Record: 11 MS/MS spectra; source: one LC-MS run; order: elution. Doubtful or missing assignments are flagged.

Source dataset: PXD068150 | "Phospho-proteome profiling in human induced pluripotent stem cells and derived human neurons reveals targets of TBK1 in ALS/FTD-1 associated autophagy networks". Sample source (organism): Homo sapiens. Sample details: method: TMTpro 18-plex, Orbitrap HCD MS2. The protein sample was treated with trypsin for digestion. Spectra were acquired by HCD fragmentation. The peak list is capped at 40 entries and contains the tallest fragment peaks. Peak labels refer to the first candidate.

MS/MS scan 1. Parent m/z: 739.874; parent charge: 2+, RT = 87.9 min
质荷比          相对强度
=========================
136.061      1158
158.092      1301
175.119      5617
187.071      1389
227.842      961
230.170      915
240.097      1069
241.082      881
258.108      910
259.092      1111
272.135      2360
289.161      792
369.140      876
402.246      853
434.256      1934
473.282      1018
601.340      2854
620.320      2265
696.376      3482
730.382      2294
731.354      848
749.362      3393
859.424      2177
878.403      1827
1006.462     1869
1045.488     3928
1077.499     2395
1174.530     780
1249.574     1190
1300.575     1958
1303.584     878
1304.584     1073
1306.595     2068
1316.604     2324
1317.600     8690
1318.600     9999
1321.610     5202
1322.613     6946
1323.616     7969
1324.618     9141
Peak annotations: 158.092 -> y1-NH3+, 175.119 -> y1+, 272.135 -> y2-NH3+, 289.161 -> y2+, 402.246 -> y3+, 434.256 -> b1+, 473.282 -> y4+, 601.340 -> y5+, 620.320 -> b3+, 730.382 -> y6+, 731.354 -> parent-NH3++, 749.362 -> b4+, 859.424 -> y7+, 878.403 -> b5+, 1006.462 -> b6+, 1045.488 -> y9+, 1077.499 -> b7+
Leading candidate: [TMTpro]-EGEEEQAINR, 0.99
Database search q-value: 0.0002
Species: Homo sapiens

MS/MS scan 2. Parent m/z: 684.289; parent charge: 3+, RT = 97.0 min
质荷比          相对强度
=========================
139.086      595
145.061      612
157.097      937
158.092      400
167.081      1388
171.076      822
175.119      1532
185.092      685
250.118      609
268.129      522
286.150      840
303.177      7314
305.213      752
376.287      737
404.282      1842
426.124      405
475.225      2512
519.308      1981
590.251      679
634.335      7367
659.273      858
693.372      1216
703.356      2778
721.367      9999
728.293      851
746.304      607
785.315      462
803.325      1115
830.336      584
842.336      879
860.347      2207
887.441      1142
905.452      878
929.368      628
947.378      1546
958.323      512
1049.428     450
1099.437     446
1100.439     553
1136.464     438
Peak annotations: 145.061 -> int. SG, 157.097 -> int. SP-CO, 158.092 -> y1-NH3+, 167.081 -> int. SP-H2O, 175.119 -> y1+, 185.092 -> int. SP, 286.150 -> y2-NH3+, 303.177 -> y2+, 305.213 -> cleaved tag, 376.287 -> a1+, 404.282 -> b1+, 475.225 -> y4+, 519.308 -> b2+, 590.251 -> y5+, 634.335 -> b3+, 659.273 -> y6-H3PO4+, 693.372 -> a4+, 703.356 -> b4-H2O+, 721.367 -> b4+, 746.304 -> y7-H3PO4+, 803.325 -> y8-H3PO4+, 860.347 -> y9-H3PO4+, 887.441 -> b6-H2O+, 905.452 -> b6+, 947.378 -> y10-H3PO4+, 958.323 -> y9+
Leading candidate: [TMTpro]-VDDSPSTSGGSS[Phospho]DGDQR, 0.85 or [TMTpro]-VDDSPSTSGGS[Phospho]SDGDQR, 0.10
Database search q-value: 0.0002
Species: Homo sapiens

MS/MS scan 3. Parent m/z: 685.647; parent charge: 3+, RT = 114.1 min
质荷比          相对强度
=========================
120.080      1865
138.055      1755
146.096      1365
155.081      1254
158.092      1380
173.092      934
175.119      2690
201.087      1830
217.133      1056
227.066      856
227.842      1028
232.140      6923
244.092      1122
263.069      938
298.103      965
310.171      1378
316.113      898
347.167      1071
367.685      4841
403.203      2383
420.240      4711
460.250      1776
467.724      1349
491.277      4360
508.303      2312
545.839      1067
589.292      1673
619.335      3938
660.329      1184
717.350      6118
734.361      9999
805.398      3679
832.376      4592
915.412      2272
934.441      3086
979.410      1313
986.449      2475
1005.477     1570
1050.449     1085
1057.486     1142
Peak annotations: 158.092 -> y1-NH3+, 173.092 -> int. AE-CO, 175.119 -> y1+, 201.087 -> int. AE, 232.140 -> y2+, 244.092 -> int. QD, 263.069 -> int. M[Oxidation]D, 298.103 -> int. DAE-H2O, 316.113 -> int. DAE, 347.167 -> y3+, 420.240 -> b1+, 460.250 -> y4+, 491.277 -> b2+, 589.292 -> y5+, 619.335 -> b3+, 660.329 -> y6+, 717.350 -> y7+, 734.361 -> b4+, 805.398 -> b5+, 832.376 -> y8+, 915.412 -> y9-CH4SO+, 934.441 -> b6+, 979.410 -> y9+, 986.449 -> y10-CH4SO+, 1005.477 -> b7+, 1050.449 -> y10+, 1057.486 -> y11-CH4SO+
Leading candidate: [TMTpro]-DAQDAEAAM[Oxidation]DGAELDGR, 0.99
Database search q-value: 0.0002
Species: Homo sapiens

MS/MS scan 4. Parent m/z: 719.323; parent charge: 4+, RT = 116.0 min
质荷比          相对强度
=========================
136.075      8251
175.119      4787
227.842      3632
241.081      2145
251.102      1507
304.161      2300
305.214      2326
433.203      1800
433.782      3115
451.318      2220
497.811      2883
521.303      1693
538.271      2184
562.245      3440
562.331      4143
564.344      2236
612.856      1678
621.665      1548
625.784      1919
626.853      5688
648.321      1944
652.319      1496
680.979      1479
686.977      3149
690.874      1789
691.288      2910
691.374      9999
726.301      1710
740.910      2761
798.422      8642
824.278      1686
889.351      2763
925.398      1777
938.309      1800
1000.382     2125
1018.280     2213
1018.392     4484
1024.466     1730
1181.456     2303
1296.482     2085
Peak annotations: 136.075 -> Y immonium, 175.119 -> y1+, 304.161 -> y2+, 305.214 -> cleaved tag, 433.203 -> y3+, 433.782 -> b2++, 497.811 -> b3++, 562.245 -> y4+, 562.331 -> b4++, 626.853 -> b5++, 691.288 -> y5+, 691.374 -> b6++, 740.910 -> b7++, 798.422 -> b8++, 889.351 -> y7-H3PO4+, 1018.392 -> y8-H3PO4+, 1181.456 -> y9-H3PO4+, 1296.482 -> y10-H3PO4+
Leading candidate: [TMTpro]-EK[TMTpro]QEEEVDYES[Phospho]EEEEER, 0.98
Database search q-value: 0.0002
Species: Homo sapiens

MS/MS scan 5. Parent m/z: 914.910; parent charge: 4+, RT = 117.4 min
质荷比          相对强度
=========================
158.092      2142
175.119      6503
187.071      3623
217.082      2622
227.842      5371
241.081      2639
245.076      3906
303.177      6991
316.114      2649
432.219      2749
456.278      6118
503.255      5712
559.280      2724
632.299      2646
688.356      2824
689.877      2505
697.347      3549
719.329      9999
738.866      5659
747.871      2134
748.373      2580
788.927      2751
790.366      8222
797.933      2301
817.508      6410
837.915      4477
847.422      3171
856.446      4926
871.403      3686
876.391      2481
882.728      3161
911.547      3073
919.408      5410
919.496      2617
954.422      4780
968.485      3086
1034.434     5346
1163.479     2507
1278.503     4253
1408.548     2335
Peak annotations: 158.092 -> y1-NH3+, 175.119 -> y1+, 187.071 -> int. GE, 217.082 -> int. SE, 245.076 -> int. ED, 303.177 -> y3+, 316.114 -> int. EEG, 432.219 -> y4+, 456.278 -> b6-H3PO4++, 503.255 -> y5+, 632.299 -> y6+, 697.347 -> b10++, 719.329 -> y7+, 738.866 -> b11-H2O++, 747.871 -> b11++, 748.373 -> b11++ isotope, 790.366 -> y8+, 797.933 -> b13-H3PO4++, 837.915 -> b13-H2O++, 911.547 -> b6-H3PO4+, 919.408 -> y9+, 1034.434 -> y10+, 1163.479 -> y11+, 1278.503 -> y12+
Leading candidate: [TMTpro]-RRPGAS[Phospho]PTGETPTIEEGEEDEDEASEAEGAR, 0.98
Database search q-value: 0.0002
Species: Homo sapiens

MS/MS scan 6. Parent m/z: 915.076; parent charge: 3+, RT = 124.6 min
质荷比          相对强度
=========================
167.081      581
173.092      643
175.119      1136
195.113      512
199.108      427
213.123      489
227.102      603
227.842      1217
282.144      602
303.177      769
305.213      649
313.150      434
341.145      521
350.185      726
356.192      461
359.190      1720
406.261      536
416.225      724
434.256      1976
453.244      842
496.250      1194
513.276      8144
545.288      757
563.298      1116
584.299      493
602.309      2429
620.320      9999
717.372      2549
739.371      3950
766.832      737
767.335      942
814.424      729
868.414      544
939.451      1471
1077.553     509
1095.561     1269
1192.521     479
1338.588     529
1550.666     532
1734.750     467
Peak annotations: 175.119 -> y1+, 195.113 -> int. PP, 199.108 -> int. EP-CO, 227.102 -> int. EP, 282.144 -> int. PPS, 305.213 -> cleaved tag, 313.150 -> y6-NH3++, 341.145 -> int. PDGA, 406.261 -> a1+, 416.225 -> y4+, 434.256 -> b1+, 496.250 -> y5-NH3+, 513.276 -> y5+, 545.288 -> b2-H2O+, 563.298 -> b2+, 602.309 -> b3-H2O+, 620.320 -> b3+, 717.372 -> b4+, 739.371 -> y7+, 814.424 -> b5+, 868.414 -> y8+, 939.451 -> y9+, 1077.553 -> b8-H2O+, 1095.561 -> b8+, 1338.588 -> y14-H3PO4+, 1550.666 -> y16-H3PO4+, 1734.750 -> y18-H3PO4+
Leading candidate: [TMTpro]-EEGPPPPSPDGASS[Phospho]DAEPEPPSGR, 0.50 or [TMTpro]-EEGPPPPSPDGAS[Phospho]SDAEPEPPSGR, 0.45
Species: Homo sapiens

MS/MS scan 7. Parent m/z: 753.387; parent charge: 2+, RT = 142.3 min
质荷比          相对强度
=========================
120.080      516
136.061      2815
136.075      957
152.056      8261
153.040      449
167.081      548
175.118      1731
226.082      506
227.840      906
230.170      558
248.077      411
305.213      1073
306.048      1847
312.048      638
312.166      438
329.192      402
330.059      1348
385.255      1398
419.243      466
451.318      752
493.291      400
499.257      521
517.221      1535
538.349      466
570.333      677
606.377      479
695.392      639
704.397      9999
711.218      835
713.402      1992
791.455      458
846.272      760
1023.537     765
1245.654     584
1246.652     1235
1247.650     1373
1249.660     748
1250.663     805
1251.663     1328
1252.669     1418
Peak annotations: 136.075 -> Y immonium, 175.118 -> y1+, 305.213 -> cleaved tag, 385.255 -> y3+, 493.291 -> b2+, 606.377 -> b3+, 704.397 -> parent-H3PO4++, 791.455 -> b5+, 1023.537 -> b7-H3PO4+
Leading candidate: [TMTpro]-STLGQYS[Phospho]PLR, 0.98
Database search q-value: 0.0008
Species: Homo sapiens

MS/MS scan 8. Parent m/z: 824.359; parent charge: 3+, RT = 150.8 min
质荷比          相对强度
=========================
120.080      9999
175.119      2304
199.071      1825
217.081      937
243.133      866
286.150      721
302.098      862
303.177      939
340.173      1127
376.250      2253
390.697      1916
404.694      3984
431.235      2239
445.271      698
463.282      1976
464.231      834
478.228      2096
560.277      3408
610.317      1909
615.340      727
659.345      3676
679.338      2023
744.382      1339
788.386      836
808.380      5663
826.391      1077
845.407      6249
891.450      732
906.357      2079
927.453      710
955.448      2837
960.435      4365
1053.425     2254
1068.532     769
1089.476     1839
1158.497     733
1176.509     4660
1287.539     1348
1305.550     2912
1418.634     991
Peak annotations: 120.080 -> F immonium, 175.119 -> y1+, 199.071 -> int. ES-H2O, 217.081 -> int. ES, 243.133 -> int. LE, 286.150 -> y2-NH3+, 302.098 -> int. EDG, 303.177 -> y2+, 376.250 -> b1+, 431.235 -> y3+, 445.271 -> b2-H2O+, 463.282 -> b2+, 560.277 -> y4+, 610.317 -> b3+, 659.345 -> y5+, 679.338 -> b4-H3PO4+, 788.386 -> y6+, 808.380 -> b5-H3PO4+, 845.407 -> y7+, 906.357 -> b5+, 955.448 -> b6-H3PO4+, 960.435 -> y8+, 1053.425 -> b6+, 1068.532 -> b7-H3PO4+, 1089.476 -> y9+, 1158.497 -> y10-H2O+, 1176.509 -> y10+, 1287.539 -> y11-H2O+, 1305.550 -> y11+, 1418.634 -> y12+
Leading candidate: [TMTpro]-ASM[Oxidation]S[Phospho]EFLESEDGEVEQQR, 0.99
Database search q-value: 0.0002
Species: Homo sapiens

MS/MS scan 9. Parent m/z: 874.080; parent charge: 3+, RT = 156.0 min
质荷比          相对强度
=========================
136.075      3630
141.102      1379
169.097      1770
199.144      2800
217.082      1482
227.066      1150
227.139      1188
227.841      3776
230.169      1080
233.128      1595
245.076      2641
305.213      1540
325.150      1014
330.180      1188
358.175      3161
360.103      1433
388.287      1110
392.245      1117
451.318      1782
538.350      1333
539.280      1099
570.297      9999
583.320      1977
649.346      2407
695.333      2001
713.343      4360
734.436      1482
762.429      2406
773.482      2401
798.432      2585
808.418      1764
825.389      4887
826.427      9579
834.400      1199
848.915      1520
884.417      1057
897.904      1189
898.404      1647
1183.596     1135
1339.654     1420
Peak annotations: 136.075 -> Y immonium, 141.102 -> int. PA-CO, 169.097 -> int. PA, 305.213 -> cleaved tag, 358.175 -> int. PPY, 392.245 -> b1+, 539.280 -> b2+, 570.297 -> y6+, 649.346 -> b4-CH4SO+, 695.333 -> b4-H2O+, 713.343 -> b4+, 762.429 -> b5-CH4SO+, 798.432 -> a5+, 808.418 -> b5-H2O+, 826.427 -> b5+, 848.915 -> y18-H3PO4++, 884.417 -> y10-H3PO4+, 897.904 -> y18++, 898.404 -> y18++ isotope, 1183.596 -> b8+, 1339.654 -> y15-H3PO4+
Leading candidate: [TMTpro]-SM[Oxidation]SSIPPYPASSLASSS[Phospho]PPGSGR, 0.50 or [TMTpro]-SM[Oxidation]SSIPPYPASSLAS[Phospho]SSPPGSGR, 0.20 or [TMTpro]-SM[Oxidation]SSIPPYPASSLASS[Phospho]SPPGSGR, 0.20
Species: Homo sapiens

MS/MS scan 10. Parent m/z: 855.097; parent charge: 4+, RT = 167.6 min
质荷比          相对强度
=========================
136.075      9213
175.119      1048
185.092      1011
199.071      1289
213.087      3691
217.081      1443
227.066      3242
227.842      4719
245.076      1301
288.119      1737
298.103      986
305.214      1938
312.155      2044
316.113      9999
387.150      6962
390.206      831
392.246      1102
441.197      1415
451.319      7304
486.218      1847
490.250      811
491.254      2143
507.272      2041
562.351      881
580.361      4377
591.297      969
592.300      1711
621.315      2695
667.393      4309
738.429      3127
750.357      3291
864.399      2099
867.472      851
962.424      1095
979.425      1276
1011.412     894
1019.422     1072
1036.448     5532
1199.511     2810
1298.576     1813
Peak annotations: 136.075 -> Y immonium, 185.092 -> int. PD-CO, 199.071 -> int. SE-H2O, 213.087 -> int. PD, 217.081 -> int. SE, 288.119 -> int. EAS, 305.214 -> cleaved tag, 312.155 -> int. VPD, 392.246 -> b1+, 441.197 -> int. PDVE, 451.319 -> y1+, 507.272 -> b2+, 562.351 -> y2-H2O+, 580.361 -> y2+, 621.315 -> b3+, 667.393 -> y3+, 738.429 -> y4+, 750.357 -> b4+, 864.399 -> b5+, 867.472 -> y5+, 979.425 -> b6+, 1011.412 -> y15-H3PO4++, 1019.422 -> b7-NH3+, 1036.448 -> b7+, 1199.511 -> b8+, 1298.576 -> b9+
Leading candidate: [TMTpro]-SDNENDGYVPDVEM[Oxidation]SDS[Phospho]ES[Phospho]EASEK[TMTpro], 0.35 or [TMTpro]-SDNENDGYVPDVEM[Oxidation]S[Phospho]DS[Phospho]ESEASEK[TMTpro], 0.30 or [TMTpro]-SDNENDGYVPDVEM[Oxidation]S[Phospho]DSES[Phospho]EASEK[TMTpro], 0.30
Species: Homo sapiens

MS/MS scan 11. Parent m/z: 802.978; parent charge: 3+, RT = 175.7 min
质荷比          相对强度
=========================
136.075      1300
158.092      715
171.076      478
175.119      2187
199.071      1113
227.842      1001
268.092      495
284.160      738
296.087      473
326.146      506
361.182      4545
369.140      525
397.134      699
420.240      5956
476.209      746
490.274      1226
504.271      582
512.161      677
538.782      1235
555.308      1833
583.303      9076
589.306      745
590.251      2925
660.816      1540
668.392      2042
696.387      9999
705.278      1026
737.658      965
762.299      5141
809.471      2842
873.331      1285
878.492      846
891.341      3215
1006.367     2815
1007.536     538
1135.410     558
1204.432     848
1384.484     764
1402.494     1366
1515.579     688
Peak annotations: 136.075 -> Y immonium, 158.092 -> y1-NH3+, 175.119 -> y1+, 361.182 -> y3+, 420.240 -> b1+, 476.209 -> y4+, 555.308 -> a2+, 583.303 -> b2+, 590.251 -> y5+, 668.392 -> a3+, 696.387 -> b3+, 705.278 -> y6+, 762.299 -> y7+, 809.471 -> b4+, 873.331 -> y8-H2O+, 878.492 -> b5-H3PO4+, 891.341 -> y8+, 1006.367 -> y9+, 1007.536 -> b6-H3PO4+, 1135.410 -> y10+, 1204.432 -> y11-H3PO4+
Leading candidate: [TMTpro]-DYLLS[Phospho]ES[Phospho]EDEGDNDGER, 0.99
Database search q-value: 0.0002
Species: Homo sapiens